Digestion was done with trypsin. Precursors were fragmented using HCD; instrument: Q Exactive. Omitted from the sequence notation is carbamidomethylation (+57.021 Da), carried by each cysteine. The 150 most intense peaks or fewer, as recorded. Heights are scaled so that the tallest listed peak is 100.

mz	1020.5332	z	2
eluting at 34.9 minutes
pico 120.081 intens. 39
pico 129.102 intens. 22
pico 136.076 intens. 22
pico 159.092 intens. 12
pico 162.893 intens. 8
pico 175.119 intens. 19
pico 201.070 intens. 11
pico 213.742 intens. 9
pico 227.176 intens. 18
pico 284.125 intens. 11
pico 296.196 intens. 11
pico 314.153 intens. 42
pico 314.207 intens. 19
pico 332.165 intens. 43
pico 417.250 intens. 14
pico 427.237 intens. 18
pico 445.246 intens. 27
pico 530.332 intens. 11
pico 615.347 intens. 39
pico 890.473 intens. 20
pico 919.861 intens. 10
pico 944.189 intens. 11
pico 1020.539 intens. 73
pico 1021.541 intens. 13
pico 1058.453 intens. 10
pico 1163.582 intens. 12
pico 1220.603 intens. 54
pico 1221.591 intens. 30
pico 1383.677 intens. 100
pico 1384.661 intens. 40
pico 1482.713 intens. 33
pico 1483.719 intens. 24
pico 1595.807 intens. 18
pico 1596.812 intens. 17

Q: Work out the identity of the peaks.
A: y(1) 175.12, y(3) 417.25, y(5) 615.35, y(7) 890.47, y(9) 1163.58, y(10) 1220.60, y(11) 1383.68, y(12) 1482.71, y(13) 1595.81, b(3) 332.17, b(4) 445.25, b(2)-H2O 201.07, b(3)-H2O 314.15, b(4)-H2O 427.24, parent(2+) 1020.54, int. LL 227.18, int. SLL-H2O 296.20, int. SLL 314.21, Imm-F 120.08, Imm-Y 136.08, Imm-W 159.09, y(12) isotope 1483.72, y(13) isotope 1596.81

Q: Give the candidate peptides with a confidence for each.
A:
1. MSLLLVYGSWFQPTIER (confidence 99%)